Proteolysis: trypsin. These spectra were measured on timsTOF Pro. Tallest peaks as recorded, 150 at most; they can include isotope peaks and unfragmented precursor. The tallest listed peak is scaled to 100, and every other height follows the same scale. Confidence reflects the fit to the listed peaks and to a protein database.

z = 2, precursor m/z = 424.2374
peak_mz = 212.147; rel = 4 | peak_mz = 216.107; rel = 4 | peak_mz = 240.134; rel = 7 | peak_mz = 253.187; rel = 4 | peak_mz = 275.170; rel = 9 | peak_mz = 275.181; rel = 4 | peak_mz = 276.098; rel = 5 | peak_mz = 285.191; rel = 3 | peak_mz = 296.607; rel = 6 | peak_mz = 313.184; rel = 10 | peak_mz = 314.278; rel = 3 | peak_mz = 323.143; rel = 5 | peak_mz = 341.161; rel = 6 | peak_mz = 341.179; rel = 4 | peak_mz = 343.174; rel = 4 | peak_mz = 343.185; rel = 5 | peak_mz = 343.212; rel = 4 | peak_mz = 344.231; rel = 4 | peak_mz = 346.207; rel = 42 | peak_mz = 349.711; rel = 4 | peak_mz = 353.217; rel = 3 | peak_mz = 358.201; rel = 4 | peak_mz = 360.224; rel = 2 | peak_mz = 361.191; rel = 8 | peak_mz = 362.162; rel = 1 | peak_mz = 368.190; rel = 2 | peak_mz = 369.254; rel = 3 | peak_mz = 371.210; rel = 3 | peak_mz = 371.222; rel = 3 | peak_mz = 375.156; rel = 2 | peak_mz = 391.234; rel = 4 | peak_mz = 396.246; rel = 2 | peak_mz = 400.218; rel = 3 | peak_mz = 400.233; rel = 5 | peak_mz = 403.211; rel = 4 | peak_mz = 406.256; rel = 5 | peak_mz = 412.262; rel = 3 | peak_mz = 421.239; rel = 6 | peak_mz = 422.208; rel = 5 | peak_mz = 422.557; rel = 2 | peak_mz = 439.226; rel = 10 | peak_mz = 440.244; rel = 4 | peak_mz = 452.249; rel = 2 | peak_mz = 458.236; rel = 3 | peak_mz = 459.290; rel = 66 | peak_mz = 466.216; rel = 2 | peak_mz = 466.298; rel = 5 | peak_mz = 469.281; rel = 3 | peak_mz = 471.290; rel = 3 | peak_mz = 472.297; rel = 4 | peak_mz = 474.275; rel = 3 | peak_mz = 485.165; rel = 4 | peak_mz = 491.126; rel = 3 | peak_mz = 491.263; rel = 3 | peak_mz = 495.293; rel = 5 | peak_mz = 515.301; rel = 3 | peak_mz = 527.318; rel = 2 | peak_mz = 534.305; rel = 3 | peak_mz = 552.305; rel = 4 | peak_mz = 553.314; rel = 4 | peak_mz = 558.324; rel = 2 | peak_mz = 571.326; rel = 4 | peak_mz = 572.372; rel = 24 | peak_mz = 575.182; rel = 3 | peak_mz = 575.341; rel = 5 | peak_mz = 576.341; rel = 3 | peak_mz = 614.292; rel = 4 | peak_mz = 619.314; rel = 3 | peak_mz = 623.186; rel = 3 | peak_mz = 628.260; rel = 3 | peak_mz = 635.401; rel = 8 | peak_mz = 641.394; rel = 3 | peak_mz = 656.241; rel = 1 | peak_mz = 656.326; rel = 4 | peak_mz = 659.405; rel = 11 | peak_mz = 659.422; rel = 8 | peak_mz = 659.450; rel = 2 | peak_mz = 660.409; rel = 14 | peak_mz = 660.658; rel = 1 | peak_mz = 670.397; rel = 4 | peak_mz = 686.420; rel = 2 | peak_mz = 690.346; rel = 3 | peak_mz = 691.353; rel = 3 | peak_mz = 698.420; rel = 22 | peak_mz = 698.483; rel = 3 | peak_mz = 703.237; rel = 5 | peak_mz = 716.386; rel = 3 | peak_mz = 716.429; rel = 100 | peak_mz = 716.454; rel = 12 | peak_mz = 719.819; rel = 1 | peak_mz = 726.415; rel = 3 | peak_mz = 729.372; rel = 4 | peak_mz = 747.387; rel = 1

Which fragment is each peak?
y3 275.170
b3 276.098
internal-IAGA 313.184
y4 346.207
y8-H2O^2 349.711
y5 459.290
y6 572.372
y7-H2O 641.394
y7 659.405
y8-H2O 698.420
y8 716.429

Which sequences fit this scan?
MGSLIAGAK
Match confidence: firm, 99%

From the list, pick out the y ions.
y3, y4, y5, y6, y7 and y8.

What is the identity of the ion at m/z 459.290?
The identity of the m/z 459.290 peak is y5: the last 5 residues (IAGAK), charge 1+.

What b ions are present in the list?
b3.

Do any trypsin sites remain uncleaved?
Zero.